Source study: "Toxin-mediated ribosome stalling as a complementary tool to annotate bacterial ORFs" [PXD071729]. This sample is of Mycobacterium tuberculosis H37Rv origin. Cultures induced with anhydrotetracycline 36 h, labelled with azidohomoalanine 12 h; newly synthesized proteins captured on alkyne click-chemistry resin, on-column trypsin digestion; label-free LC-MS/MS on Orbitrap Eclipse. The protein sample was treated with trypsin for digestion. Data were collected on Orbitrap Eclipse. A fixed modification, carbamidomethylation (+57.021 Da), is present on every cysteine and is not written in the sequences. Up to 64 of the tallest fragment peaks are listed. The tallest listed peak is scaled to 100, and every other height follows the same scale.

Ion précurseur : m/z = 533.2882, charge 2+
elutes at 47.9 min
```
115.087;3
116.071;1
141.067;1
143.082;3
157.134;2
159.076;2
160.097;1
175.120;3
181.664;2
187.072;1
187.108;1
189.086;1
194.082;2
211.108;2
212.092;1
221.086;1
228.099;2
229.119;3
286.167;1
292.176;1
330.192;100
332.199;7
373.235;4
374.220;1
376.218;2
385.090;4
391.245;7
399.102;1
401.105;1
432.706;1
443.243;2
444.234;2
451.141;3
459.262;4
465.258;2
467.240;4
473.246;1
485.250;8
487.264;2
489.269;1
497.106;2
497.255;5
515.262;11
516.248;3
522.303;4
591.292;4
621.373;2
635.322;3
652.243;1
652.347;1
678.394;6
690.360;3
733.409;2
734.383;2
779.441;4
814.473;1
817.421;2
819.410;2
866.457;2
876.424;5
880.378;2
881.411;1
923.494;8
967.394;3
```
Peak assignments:
175.120: y(1) +R
522.303: y(4) +AYI
621.373: y(5) +V
678.394: y(6) +G
779.441: y(7) +T
923.494: y(9) +GS
143.082: b(2) +AA
115.087: a(2)
Interpretation: AAGSTGVAYIR
P(correct): 90%
PTMs: none; Elemental formula: C46H76N14O15; Precursor error: +0.4 ppm; Bond coverage: 6 of 10; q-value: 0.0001; Source protein: Esterase LipC (lipC, P96402); Residues the ladder does not order: G3-S4, A8-I10